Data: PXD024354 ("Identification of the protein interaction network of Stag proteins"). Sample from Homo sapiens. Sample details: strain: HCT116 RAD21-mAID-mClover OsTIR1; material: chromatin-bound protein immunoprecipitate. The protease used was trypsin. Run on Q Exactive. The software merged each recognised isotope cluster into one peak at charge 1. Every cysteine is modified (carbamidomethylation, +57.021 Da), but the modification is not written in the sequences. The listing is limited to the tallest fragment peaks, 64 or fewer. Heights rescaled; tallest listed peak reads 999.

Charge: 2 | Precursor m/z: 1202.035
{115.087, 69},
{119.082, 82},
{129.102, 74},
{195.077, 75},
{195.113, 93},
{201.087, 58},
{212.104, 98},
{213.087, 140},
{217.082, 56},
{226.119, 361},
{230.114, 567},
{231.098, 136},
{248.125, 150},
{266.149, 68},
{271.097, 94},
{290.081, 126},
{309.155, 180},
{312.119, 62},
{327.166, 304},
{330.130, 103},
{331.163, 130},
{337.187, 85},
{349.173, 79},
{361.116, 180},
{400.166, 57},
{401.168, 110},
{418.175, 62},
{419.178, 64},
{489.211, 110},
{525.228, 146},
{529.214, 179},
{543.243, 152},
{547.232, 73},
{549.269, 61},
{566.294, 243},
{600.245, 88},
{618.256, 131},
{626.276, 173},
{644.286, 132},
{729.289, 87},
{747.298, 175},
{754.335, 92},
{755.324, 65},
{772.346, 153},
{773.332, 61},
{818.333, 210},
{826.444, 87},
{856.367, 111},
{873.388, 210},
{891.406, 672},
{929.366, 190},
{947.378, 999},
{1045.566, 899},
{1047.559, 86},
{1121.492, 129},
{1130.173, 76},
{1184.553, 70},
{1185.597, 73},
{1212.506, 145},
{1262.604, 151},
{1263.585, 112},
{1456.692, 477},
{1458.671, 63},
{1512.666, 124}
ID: KCEAEEAEPPAATQPQTSETQT 99%
PTMs: only the fixed ones
Chemical formula: C97H155N27O42S
Bond coverage: 9 of 21
Protein match: Apoptotic chromatin condensation inducer in the nucleus (ACIN1, Q9UKV3)
Residues: 732-753
Protein's organism: Homo sapiens
Termini: one end was not made by the enzyme
Order taken from the database: K1-E3, P9-Q14, P15-E19, Q21-T22
Matched peaks:
{115.087, 69} <n/a>,
{119.082, 82} <n/a>,
{129.102, 74} <n/a>,
{195.077, 75} <n/a>,
{195.113, 93} <internal PP>,
{201.087, 58} <internal EA>,
{212.104, 98} <n/a>,
{213.087, 140} <n/a>,
{217.082, 56} <internal SE>,
{226.119, 361} <internal QP>,
{230.114, 567} <y(2)-H2O>,
{231.098, 136} <y(2)-NH3>,
{248.125, 150} <y(2)>,
{266.149, 68} <internal PPA>,
{271.097, 94} <n/a>,
{290.081, 126} <internal CE>,
{309.155, 180} <internal TQP-H2O>,
{312.119, 62} <internal EAE-H2O>,
{327.166, 304} <internal TQP>,
{330.130, 103} <internal EAE>,
{331.163, 130} <y(3)-H2O>,
{337.187, 85} <internal PPAA>,
{349.173, 79} <y(3)>,
{361.116, 180} <internal CEA>,
{400.166, 57} <b(3)-H2O>,
{401.168, 110} <internal AEEA>,
{418.175, 62} <b(3)>,
{419.178, 64} <internal TSET>,
{489.211, 110} <b(4)>,
{525.228, 146} <n/a>,
{529.214, 179} <n/a>,
{543.243, 152} <internal PQTSE>,
{547.232, 73} <y(5)-H2O>,
{549.269, 61} <n/a>,
{566.294, 243} <internal PPAATQ>,
{600.245, 88} <b(5)-H2O>,
{618.256, 131} <b(5)>,
{626.276, 173} <n/a>,
{644.286, 132} <internal PQTSET>,
{729.289, 87} <b(6)-H2O>,
{747.298, 175} <b(6)>,
{754.335, 92} <n/a>,
{755.324, 65} <n/a>,
{772.346, 153} <n/a>,
{773.332, 61} <n/a>,
{818.333, 210} <b(7)>,
{826.444, 87} <n/a>,
{856.367, 111} <n/a>,
{873.388, 210} <y(8)-H2O>,
{891.406, 672} <y(8)>,
{929.366, 190} <b(8)-H2O>,
{947.378, 999} <b(8)>,
{1045.566, 899} <n/a>,
{1047.559, 86} <n/a>,
{1121.492, 129} <n/a>,
{1130.173, 76} <n/a>,
{1184.553, 70} <n/a>,
{1185.597, 73} <n/a>,
{1212.506, 145} <n/a>,
{1262.604, 151} <n/a>,
{1263.585, 112} <n/a>,
{1456.692, 477} <y(14)>,
{1458.671, 63} <n/a>,
{1512.666, 124} <b(14)>